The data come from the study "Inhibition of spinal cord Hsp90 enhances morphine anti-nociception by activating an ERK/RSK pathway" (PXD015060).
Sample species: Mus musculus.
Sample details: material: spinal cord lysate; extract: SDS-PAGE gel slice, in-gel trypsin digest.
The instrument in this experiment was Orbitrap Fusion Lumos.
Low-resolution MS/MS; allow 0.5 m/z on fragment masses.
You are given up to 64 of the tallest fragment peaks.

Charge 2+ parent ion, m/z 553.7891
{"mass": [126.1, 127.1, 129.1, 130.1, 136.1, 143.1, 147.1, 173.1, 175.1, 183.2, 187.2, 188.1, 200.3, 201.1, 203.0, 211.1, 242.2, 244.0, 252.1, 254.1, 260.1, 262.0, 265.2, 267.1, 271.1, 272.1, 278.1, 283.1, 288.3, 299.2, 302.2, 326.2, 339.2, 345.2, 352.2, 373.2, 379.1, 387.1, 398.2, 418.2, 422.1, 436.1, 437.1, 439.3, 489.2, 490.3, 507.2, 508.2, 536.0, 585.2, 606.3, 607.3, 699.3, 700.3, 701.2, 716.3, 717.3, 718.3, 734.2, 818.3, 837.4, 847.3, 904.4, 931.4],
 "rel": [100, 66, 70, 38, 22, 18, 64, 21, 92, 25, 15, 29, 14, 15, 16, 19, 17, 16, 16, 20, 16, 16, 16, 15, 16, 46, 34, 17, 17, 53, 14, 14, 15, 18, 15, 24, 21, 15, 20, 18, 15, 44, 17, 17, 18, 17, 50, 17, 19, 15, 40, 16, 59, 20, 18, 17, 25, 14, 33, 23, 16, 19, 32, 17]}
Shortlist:
* AMK(ac)QVAGTMK [confident]
Theoretical neutral mass: 1105.5624 Da; Precursor mass error: +1.1 ppm; Share of listed intensity explained: 41%
Labelled peaks: 147.1 [y1+] | 278.1 [y2+] | 379.1 [y3+] | 436.1 [y4+] | 507.2 [y5+] | 254.1 [y5++] | 606.3 [y6+] | 734.2 [y7+] | 904.4 [y8+] | 203.0 [b2+] | 373.2 [b3+] | 129.1 [y1-H2O+] | 260.1 [y2-H2O+] | 418.2 [y4-H2O+] | 489.2 [y5-H2O+] | 717.3 [y7-NH3+] | 175.1 [a2+] | 345.2 [a3+] | 437.1 [y4+ isotope] | 508.2 [y5+ isotope] | 607.3 [y6+ isotope] | 718.3 [y7-NH3+ isotope]